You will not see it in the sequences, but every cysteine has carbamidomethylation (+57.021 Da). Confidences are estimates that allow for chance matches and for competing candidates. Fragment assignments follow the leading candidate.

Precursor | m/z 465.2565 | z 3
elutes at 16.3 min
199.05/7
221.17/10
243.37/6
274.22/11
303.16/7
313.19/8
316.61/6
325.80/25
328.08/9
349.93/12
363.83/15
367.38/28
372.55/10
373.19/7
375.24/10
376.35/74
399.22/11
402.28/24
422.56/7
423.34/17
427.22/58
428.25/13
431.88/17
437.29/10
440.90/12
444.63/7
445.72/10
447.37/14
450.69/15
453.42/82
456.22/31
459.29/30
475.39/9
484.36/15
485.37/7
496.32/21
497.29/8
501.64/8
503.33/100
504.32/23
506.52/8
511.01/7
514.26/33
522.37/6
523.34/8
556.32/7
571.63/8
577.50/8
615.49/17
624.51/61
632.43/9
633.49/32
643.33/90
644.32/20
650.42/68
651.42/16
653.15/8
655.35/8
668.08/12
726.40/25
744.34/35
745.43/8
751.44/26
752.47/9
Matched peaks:
303.16 y2
402.28 y3
503.33 y4
650.42 y5
325.80 y5²⁺
751.44 y6
376.35 y6²⁺
440.90 y7²⁺
484.36 y8²⁺
328.08 b4
427.22 b5
514.26 b6
643.33 b7
744.34 b8
624.51 b12²⁺
632.43 y5-H2O
313.19 b7-H2O²⁺
363.83 b8-H2O²⁺
615.49 b12-H2O²⁺
399.22 a5
459.29 precursor-H2O³⁺
428.25 b5 M+1
504.32 y4 M+1
644.32 b7 M+1
651.42 y5 M+1
745.43 b8 M+1
752.47 y6 M+1
First choice: RGGGVSETFTVRK (prob. 99%)
Molecular formula: C59H100N20O19
Calculated monoisotopic mass: 1392.7474 Da
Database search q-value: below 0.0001
Source protein: Large ribosomal subunit protein bL19 (rplS, A6QGE1)
Organism: Staphylococcus aureus
Measured neutral mass: 1392.748 Da
Order taken from the database: R1-G4

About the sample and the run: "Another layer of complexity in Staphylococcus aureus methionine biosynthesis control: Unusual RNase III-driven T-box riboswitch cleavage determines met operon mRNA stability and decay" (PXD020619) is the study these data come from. Material from Staphylococcus aureus subsp. aureus str. Newman was analysed. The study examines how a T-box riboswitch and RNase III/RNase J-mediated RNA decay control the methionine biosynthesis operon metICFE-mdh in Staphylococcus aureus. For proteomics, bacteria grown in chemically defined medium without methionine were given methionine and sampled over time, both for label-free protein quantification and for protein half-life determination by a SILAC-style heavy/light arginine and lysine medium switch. Protein digestion was performed with trypsin. For these spectra the fragmentation method was CID. The fragment scans are low resolution (about ±0.5 m/z).